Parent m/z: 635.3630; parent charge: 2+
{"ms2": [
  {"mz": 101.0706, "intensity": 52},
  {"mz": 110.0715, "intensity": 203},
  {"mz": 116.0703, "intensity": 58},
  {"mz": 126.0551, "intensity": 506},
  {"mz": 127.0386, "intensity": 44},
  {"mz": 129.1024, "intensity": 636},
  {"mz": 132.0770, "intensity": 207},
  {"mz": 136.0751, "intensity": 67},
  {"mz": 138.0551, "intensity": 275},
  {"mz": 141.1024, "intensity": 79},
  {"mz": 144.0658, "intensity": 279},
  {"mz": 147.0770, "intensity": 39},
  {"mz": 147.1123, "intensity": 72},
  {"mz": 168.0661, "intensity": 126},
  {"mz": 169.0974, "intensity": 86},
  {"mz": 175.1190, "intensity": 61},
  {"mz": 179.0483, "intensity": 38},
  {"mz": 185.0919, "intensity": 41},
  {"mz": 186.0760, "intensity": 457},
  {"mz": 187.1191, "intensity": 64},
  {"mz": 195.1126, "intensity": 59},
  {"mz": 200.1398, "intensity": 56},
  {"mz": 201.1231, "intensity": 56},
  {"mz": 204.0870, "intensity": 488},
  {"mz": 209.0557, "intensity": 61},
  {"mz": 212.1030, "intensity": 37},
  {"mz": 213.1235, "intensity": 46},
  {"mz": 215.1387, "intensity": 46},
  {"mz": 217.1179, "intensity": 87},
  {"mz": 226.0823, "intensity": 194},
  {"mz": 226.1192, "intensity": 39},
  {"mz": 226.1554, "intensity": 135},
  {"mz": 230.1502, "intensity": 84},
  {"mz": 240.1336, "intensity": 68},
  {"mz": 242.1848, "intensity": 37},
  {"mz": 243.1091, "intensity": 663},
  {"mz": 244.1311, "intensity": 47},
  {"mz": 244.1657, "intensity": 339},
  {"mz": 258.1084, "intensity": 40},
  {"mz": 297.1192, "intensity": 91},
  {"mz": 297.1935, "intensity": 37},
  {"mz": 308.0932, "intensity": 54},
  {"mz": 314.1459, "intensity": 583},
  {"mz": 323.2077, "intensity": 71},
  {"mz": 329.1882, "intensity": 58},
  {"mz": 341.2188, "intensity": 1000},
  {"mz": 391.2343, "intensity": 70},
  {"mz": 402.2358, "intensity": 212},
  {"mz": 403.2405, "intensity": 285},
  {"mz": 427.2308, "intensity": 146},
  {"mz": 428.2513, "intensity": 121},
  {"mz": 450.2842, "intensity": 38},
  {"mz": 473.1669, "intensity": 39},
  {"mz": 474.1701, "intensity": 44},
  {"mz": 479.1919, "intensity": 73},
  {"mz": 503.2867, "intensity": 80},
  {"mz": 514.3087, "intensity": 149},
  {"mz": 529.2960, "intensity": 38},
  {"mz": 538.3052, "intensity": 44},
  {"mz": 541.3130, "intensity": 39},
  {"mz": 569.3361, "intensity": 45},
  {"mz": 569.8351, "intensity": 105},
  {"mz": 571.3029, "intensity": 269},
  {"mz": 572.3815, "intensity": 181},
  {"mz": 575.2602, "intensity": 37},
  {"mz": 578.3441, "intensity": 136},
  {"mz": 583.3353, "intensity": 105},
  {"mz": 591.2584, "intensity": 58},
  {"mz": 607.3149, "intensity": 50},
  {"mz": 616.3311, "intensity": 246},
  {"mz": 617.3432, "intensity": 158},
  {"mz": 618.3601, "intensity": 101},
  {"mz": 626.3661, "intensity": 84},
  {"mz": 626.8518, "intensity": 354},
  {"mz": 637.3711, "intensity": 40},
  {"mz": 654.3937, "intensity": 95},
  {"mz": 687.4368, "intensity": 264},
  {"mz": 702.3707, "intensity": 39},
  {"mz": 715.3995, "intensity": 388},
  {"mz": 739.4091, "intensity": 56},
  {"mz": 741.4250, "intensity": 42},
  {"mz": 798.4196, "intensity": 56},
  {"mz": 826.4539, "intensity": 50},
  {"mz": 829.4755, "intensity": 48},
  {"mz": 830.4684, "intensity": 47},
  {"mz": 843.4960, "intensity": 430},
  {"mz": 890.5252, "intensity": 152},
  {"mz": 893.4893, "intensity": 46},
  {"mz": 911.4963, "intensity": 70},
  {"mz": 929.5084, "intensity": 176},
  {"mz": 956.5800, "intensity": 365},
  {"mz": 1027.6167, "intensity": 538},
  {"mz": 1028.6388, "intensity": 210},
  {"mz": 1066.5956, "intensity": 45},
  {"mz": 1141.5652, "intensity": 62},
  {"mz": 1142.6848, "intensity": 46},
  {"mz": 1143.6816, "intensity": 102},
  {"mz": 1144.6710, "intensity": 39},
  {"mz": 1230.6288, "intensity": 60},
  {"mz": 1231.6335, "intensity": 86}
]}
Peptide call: NQALKVSTSPPK, 0.99
Molecular formula: C55H96N16O18
Calculated mass: 1268.7089 Da
Precursor mass error: +2.0 ppm
Protein: Death-associated protein 1 (LOC103518836, A0A1S3DJB6)
Location: 41-52
Protein's organism: Diaphorina citri
Measured neutral mass: 1268.711 Da
Order not shown by the fragments: none
Peak annotations:
101.0706	Q immonium
129.1024	y(1)-H2O
147.1123	y(1)
185.0919	int SP
195.1126	int PP
226.0823	b(2)-NH3
226.1554	y(2)-H2O
242.1848	int LK
243.1091	b(2)
244.1657	y(2)
297.1192	b(3)-NH3
314.1459	b(3)
323.2077	y(3)-H2O
341.2188	y(3)
427.2308	b(4)
428.2513	y(4)
514.3087	y(10)++
529.2960	y(5)
569.3361	y(11)-H2O++
578.3441	y(11)++
616.3311	y(6)
626.8518	p-NH3++
637.3711	b(6)-NH3
654.3937	b(6)
715.3995	y(7)
741.4250	b(7)
843.4960	y(8)
911.4963	b(9)-H2O
929.5084	b(9)
956.5800	y(9)
1027.6167	y(10)

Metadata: The origin of the sample is Diaphorina citri. No protease was added before measurement. MS used: Orbitrap Fusion Lumos.